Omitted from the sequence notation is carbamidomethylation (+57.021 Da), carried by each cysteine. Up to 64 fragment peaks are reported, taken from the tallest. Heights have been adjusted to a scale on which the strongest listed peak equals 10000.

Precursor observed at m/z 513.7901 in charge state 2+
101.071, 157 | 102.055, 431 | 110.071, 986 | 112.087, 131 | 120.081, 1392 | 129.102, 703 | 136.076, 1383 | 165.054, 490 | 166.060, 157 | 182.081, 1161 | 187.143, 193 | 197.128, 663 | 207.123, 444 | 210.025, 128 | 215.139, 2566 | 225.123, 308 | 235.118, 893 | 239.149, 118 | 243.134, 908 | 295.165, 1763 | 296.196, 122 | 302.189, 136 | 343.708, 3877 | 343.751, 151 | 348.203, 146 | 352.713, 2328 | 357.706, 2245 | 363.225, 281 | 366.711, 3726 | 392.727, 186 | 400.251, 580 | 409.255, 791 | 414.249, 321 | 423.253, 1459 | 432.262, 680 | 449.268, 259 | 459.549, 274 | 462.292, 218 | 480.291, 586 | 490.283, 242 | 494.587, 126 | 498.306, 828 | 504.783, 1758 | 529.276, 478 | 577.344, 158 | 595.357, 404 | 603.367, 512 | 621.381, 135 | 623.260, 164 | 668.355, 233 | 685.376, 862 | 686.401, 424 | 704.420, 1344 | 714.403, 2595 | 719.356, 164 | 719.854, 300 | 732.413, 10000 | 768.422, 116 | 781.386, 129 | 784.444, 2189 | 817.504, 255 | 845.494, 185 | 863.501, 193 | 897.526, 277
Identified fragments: y1 (182.08), y2 (295.17), y4 (529.28), y5 (685.38), y6 (784.44), y6^2+ (392.73), y7 (897.53), y7^2+ (449.27), b2 (243.13), b4 (498.31), b5 (595.36), b6 (732.41), b6^2+ (366.71), b7 (845.49), b7^2+ (423.25), y5-17 (668.36), b2-18 (225.12), b4-18 (480.29), b5-18 (577.34), b6-18 (714.40), b6-18^2+ (357.71), b7-18^2+ (414.25), a1 (102.06), a2 (215.14), a6 (704.42), a7 (817.50), precursor-18^2+ (504.78), int(PH-28) (207.12), int(PH) (235.12), int(PHI) (348.20), imm H (110.07), imm R-17 (112.09), imm Y (136.08)
Proposed peptide: ELVRPHIY 0.99
Modified residues: none | Molecular formula: C48H75N13O12 | Mass error: -0.2 ppm | Matched intensity: 72% | Bond coverage: 7 of 7 | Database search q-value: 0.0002 | Protein: Thiol S-methyltransferase TMT1A (TMT1A, Q9H8H3) | Position in protein: 232-239 | Protein's organism: Homo sapiens | Measured neutral mass: 1025.566 Da | Stretches of unproven order: none

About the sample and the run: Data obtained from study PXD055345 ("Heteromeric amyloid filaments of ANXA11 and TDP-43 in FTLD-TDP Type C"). Organism(s): Homo sapiens. The protease here was chymotrypsin. These are HCD spectra acquired on Q Exactive Plus.